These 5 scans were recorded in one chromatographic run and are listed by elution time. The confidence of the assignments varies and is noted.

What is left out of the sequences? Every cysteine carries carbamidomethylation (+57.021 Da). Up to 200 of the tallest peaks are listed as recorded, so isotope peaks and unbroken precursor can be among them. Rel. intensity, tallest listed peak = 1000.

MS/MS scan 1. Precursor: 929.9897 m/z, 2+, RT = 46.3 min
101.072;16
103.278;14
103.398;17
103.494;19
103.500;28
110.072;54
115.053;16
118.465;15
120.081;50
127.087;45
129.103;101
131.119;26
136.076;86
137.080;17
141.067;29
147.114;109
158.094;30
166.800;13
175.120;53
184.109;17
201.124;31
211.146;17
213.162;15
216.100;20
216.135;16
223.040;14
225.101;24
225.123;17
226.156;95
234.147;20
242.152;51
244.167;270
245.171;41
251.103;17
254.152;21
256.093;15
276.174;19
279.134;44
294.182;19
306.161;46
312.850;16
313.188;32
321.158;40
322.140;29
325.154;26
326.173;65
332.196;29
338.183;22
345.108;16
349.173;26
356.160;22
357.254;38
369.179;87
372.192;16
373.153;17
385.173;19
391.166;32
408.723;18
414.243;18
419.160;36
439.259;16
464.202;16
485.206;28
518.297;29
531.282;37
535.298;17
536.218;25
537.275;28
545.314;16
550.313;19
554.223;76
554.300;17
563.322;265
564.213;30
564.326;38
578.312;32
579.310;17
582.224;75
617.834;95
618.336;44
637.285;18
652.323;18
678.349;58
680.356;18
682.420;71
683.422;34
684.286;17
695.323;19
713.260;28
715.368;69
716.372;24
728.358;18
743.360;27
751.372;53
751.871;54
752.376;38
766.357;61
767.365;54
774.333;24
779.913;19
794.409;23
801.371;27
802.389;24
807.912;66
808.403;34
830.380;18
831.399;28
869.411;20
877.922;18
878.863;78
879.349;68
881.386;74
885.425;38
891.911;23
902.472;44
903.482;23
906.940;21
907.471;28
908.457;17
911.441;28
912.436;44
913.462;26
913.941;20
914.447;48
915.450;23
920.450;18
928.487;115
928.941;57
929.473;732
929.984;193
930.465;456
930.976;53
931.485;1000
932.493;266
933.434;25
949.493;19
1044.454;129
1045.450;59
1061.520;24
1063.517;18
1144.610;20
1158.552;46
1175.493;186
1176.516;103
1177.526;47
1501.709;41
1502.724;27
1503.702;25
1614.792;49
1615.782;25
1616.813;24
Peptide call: LQAQHHSMKDPLDIPK at M+1
Match probability: 0.99
Theoretical neutral mass: 1856.9567 Da
Bonds covered: 11 of 15
Precursor neutral mass: 1857.965 Da (M+1 peak)
Peak assignments:
* 244.167 = y2
* 147.114 = y1
* 129.103 = y1-H2O
* 226.156 = y2-H2O
* 682.420 = y6
* 715.368 = b6
* 807.912 = b14 2+
* 326.173 = internal DPL
* 110.072 = imm H
* 751.871 = b13 2+ M+1
* 751.372 = b13 2+
* 242.152 = b2
* 1614.792 = b14
* 1158.552 = b10-H2O
* 1501.709 = b13
* 245.171 = y2 M+1
* 752.376 = b13 2+ M+2
* 357.254 = y3
* 531.282 = b9 2+
* 683.422 = y6 M+1
* 578.312 = b5
* 313.188 = b3
* 1502.724 = b13 M+1
* 933.434 = b8
* 716.372 = b6 M+1
* 1616.813 = y14
* 1061.520 = b9
* 802.389 = b7
* 550.313 = a5
* 225.123 = b2-NH3
* 579.310 = b5 M+1
* 439.259 = internal PLDI
* 101.072 = imm Q

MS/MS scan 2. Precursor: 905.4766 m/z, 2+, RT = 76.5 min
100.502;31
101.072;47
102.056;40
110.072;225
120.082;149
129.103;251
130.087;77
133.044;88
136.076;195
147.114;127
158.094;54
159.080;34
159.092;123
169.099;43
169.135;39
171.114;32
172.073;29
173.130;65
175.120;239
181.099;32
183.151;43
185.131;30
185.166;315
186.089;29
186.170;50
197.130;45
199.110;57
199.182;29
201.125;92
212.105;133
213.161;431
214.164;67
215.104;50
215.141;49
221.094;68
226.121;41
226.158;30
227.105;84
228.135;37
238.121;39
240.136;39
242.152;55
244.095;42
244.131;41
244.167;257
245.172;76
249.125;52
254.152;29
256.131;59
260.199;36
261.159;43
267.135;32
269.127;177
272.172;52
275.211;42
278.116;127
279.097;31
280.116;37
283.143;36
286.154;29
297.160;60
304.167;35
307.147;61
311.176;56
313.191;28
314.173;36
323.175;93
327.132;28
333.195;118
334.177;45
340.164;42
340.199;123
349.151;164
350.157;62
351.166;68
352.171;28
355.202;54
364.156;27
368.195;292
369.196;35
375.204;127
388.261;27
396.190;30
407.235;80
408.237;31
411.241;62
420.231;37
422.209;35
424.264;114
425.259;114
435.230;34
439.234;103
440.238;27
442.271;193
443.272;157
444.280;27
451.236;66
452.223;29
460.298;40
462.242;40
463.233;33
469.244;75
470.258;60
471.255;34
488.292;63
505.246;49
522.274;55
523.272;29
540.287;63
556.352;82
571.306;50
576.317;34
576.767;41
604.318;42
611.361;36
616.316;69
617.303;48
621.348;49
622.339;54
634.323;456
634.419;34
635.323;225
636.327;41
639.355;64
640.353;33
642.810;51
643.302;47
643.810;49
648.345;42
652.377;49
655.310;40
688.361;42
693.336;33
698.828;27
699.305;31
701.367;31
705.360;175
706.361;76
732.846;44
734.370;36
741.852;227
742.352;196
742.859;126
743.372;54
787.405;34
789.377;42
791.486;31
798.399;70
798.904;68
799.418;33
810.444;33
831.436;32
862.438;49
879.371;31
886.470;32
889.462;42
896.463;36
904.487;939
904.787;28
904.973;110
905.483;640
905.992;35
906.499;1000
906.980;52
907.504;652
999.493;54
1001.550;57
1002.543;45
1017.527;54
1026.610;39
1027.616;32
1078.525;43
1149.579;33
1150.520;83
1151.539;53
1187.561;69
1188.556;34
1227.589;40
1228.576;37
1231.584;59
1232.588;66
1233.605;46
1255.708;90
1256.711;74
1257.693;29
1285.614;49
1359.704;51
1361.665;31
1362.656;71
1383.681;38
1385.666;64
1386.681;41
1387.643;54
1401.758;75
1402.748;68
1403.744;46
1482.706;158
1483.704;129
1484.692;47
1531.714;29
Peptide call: VILPTGPMHQYTHWK at M+2
Match probability: 0.99
Theoretical neutral mass: 1806.9239 Da
Bonds covered: 12 of 14
Precursor neutral mass: 1808.939 Da (M+2 peak)
Peak assignments:
* 213.161 = b2
* 185.166 = a2
* 129.103 = y1-H2O
* 741.852 = y12 2+
* 110.072 = imm H
* 742.352 = y12 2+ M+1
* 136.076 = imm Y
* 1482.706 = y12
* 1483.704 = y12 M+1
* 147.114 = y1
* 742.859 = y12 2+ M+2
* 159.092 = imm W
* 333.195 = y2
* 130.087 = y1-NH3
* 798.399 = y13 2+
* 798.904 = y13 2+ M+1
* 214.164 = b2 M+1
* 1385.666 = y11
* 470.258 = y3
* 256.131 = internal PTG
* 999.493 = y7
* 642.810 = y10 2+
* 571.306 = y4
* 186.170 = a2 M+1
* 862.438 = y6
* 101.072 = imm Q
* 732.846 = y12-H2O 2+
* 789.377 = y13-H2O 2+
* 1386.681 = y11 M+1
* 1227.589 = y9
* 238.121 = internal PTG-H2O
* 734.370 = y5
* 693.336 = y11 2+
* 831.436 = b14 2+

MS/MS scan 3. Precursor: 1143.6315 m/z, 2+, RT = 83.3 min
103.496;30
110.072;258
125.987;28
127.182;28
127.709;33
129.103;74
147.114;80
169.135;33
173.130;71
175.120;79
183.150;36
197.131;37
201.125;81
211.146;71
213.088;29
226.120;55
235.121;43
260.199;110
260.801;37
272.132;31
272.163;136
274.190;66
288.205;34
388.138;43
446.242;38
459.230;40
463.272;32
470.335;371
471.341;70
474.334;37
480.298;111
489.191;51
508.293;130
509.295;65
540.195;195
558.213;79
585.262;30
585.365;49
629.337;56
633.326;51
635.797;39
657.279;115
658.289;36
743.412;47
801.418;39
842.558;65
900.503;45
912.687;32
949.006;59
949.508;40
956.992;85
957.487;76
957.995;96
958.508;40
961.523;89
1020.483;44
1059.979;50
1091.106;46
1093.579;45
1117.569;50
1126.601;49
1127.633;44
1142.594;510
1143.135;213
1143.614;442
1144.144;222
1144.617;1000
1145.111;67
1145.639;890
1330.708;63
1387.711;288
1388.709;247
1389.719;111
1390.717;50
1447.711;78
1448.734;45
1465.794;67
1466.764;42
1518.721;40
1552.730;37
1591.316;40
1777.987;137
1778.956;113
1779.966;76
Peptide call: SIAVHPSKPYILTSSDDLTIK at M+1
Match probability: 0.75
Precursor neutral mass: 2285.248 Da (M+1 peak)
Peak assignments:
* 110.072 = imm H
* 1143.135 = prec 2+
* 1777.987 = y16
* 272.163 = b3
* 508.293 = b5
* 480.298 = a5
* 260.199 = y2
* 201.125 = b2
* 147.114 = y1
* 129.103 = y1-H2O
* 173.130 = a2
* 1465.794 = y13
* 509.295 = b5 M+1
* 1091.106 = y20-NH3 2+
* 900.503 = b9-NH3
* 474.334 = y4

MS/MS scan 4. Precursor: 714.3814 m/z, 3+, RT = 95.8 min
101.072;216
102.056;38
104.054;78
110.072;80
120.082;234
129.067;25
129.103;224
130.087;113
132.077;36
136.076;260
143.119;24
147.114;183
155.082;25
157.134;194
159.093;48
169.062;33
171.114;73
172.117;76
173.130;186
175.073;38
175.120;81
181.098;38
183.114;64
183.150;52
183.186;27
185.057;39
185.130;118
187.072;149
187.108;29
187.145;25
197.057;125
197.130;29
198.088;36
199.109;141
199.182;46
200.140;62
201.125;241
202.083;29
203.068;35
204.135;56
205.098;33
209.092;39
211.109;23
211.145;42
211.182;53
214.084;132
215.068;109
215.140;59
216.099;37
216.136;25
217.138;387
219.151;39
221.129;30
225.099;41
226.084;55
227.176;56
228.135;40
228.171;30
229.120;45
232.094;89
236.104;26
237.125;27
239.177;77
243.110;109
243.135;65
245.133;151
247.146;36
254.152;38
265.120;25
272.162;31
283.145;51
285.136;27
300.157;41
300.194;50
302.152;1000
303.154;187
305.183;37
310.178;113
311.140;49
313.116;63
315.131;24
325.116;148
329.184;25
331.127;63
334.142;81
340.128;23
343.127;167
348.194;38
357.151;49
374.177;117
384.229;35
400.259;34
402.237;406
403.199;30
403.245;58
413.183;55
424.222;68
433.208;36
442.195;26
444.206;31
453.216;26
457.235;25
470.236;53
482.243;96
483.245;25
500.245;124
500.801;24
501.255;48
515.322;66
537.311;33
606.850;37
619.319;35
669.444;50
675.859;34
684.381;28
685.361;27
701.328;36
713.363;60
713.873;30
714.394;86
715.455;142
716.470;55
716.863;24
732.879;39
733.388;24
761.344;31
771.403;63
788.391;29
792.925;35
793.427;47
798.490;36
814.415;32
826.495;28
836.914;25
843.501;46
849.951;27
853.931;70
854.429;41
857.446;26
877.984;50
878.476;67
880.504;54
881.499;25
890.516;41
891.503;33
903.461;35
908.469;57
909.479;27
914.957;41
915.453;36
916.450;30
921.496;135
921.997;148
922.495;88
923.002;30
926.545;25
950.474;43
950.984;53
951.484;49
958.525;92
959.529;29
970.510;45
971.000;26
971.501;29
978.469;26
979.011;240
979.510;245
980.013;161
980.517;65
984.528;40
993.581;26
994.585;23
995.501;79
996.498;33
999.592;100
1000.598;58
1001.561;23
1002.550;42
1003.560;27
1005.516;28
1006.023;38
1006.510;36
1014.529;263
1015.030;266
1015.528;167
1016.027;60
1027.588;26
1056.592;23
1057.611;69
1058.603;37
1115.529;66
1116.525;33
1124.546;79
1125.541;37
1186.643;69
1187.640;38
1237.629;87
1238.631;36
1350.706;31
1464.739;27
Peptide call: IADSGLTALSYTQELRPGVK with a sodium ion in place of a proton (+21.982 Da) (unlocalised)
Match probability: 0.40
Precursor neutral mass: 2140.122 Da
Peak assignments:
* 1015.030 = y19 2+ M+1
* 1014.529 = y19 2+
* 136.076 = imm Y
* 979.510 = y18 2+ M+1
* 979.011 = y18 2+
* 129.103 = y1-H2O
* 101.072 = imm Q
* 157.134 = a2
* 147.114 = y1
* 1015.528 = y19 2+ M+2
* 980.013 = y18 2+ M+2
* 921.997 = y17 2+ M+1
* 921.496 = y17 2+
* 185.130 = b2
* 130.087 = y1-NH3
* 922.495 = y17 2+ M+2
* 980.517 = y18 2+ M+3
* 1016.027 = y19 2+ M+3
* 669.444 = y6
* 877.984 = y16 2+
* 793.427 = y14 2+ M+1
* 300.157 = b3
* 1006.023 = y19-NH3 2+
* 792.925 = y14 2+
* 400.259 = y4
* 272.162 = a3
* 228.171 = y2-H2O
* 923.002 = y17 2+ M+3
* 1005.516 = y19-H2O 2+

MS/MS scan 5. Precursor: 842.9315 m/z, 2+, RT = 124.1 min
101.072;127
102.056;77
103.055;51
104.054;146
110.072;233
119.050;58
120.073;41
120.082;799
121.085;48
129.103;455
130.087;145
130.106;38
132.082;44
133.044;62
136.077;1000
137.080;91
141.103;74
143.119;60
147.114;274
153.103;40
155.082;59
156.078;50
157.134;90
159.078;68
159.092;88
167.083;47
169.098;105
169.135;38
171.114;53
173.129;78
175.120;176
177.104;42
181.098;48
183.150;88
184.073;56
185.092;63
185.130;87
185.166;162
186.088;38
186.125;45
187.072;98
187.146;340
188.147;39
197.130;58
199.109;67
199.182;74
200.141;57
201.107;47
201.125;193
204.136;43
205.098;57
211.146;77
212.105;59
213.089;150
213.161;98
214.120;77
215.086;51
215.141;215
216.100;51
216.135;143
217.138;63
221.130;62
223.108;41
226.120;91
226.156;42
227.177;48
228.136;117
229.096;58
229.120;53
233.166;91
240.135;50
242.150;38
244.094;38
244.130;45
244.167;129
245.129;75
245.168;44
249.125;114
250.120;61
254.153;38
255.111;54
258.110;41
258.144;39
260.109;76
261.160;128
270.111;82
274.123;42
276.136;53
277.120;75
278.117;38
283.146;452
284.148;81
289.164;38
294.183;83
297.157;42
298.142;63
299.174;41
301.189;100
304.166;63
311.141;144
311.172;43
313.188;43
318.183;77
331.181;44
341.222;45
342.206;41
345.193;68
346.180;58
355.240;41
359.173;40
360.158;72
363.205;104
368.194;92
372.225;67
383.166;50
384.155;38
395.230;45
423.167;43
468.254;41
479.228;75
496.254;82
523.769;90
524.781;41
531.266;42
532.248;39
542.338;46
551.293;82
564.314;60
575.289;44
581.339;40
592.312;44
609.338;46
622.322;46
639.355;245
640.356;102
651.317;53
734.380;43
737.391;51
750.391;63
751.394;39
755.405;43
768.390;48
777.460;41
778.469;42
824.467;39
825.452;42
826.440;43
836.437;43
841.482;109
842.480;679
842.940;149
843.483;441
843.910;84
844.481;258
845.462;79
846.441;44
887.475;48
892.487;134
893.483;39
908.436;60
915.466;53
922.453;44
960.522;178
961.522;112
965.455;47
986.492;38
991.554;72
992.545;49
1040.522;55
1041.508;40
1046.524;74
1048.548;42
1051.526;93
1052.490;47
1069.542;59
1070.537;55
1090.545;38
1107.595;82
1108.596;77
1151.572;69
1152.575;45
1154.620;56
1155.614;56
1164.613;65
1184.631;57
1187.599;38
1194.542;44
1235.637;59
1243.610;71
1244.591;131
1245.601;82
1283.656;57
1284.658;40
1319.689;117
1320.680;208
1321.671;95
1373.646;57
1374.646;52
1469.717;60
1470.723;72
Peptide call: TLGEEYVDLIYVNR at M+1
Match probability: 0.80
Precursor neutral mass: 1683.848 Da (M+1 peak)
Peak assignments:
* 136.077 = imm Y
* 187.146 = a2
* 215.141 = b2
* 175.120 = y1
* 892.487 = y7
* 244.167 = a3
* 137.080 = imm Y M+1
* 551.293 = y4
* 102.056 = imm E
* 1470.723 = y12 M+1
* 991.554 = y8
* 1469.717 = y12
* 197.130 = b2-H2O
* 1283.656 = y10
* 1154.620 = y9
* 1155.614 = y9 M+1
* 245.168 = a3 M+1
* 778.469 = y6 M+1
* 777.460 = y6
* 1284.658 = y10 M+1
* 893.483 = y7 M+1
* 188.147 = a2 M+1
* 289.164 = y2
* 254.153 = b3-H2O

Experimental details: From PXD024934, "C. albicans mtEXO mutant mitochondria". Species of origin: Candida albicans. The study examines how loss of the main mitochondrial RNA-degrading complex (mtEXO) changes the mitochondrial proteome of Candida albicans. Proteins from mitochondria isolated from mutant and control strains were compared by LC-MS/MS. The sample: material: isolated mitochondria; extract: FASP trypsin digest. Digested with trypsin. Precursors were fragmented using HCD; instrument: LTQ Orbitrap Elite.